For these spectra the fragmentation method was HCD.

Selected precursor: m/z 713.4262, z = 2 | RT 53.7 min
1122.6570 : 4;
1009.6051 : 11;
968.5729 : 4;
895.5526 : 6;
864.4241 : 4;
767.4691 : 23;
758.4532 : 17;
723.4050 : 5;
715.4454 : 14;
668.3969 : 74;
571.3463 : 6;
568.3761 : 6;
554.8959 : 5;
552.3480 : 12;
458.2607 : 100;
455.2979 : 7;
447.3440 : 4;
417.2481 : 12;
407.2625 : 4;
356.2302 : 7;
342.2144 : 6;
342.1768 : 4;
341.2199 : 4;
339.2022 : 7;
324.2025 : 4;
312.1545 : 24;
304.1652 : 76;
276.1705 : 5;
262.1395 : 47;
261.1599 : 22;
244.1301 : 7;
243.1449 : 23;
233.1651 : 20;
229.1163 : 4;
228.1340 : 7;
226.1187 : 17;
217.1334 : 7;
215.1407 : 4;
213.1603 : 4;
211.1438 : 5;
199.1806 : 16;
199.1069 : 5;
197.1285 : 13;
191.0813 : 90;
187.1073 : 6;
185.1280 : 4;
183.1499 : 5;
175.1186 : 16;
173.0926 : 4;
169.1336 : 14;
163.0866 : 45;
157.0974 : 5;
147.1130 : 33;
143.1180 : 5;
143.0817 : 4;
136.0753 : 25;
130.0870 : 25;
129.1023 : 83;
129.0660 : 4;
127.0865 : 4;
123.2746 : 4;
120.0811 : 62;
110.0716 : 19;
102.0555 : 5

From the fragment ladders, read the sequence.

The neutral mass of the precursor (m/z 713.4262, 2+) is 1424.838 Da.

y series | from C-terminus | start H2O + H+ (19.018):
y1 147.1130: +128.0952 = K
y2 262.1395: +115.0265 = D
y4 458.2607: +196.1212 = a gap, perhaps P + V
y5 571.3463: +113.0856 = L/I
y6 668.3969: +97.0506 = P
y7 767.4691: +99.0722 = V
y8 895.5526: +128.0835 = K
y9 1009.6051: +114.0525 = N
From: last y ion; to: whole peptide (MH+); difference: 416.24 = a gap of unknown composition

b-ion series, N-terminus onward, starting at 1.007 (a proton):
b1 191.0813: +190.0740 = F with the terminal +43.01
b2 304.1652: +113.0839 = L/I
b3 417.2481: +113.0829 = L/I
b? 758.4532: +341.2051 = a gap of unknown composition

Sequence with mass gaps: [Carbamyl]-FLLNKVPL<196.1212>DK. L stands for leucine or isoleucine, which have the same mass.

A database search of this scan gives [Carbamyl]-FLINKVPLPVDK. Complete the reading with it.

Gap 196.1212 -> PV (196.121)
Peptide mass: 1424.839 Da (calculated).

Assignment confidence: 99%
Explained peaks: y4 = 458.2607; b1 = 191.0813; y1-18 = 129.1023; b2 = 304.1652; y6 = 668.3969; Imm-F = 120.0811; y2 = 262.1395; a1 = 163.0866; y1 = 147.1130; y1-17 = 130.0870; PVD internal = 312.1545; NK internal = 243.1449; y7 = 767.4691; b6 = 758.4532; VP-28 internal = 169.1336; VP internal = 197.1285; b3 = 417.2481; y9 = 1009.6051; IN internal = 228.1340; INKV internal = 455.2979; y2-18 = 244.1301; INK internal = 356.2302; y5 = 571.3463; NKV internal = 342.2144; y8 = 895.5526; PL internal = 211.1438; PL-28 internal = 183.1499; a2 = 276.1705; LIN internal = 341.2199; VPLP internal = 407.2625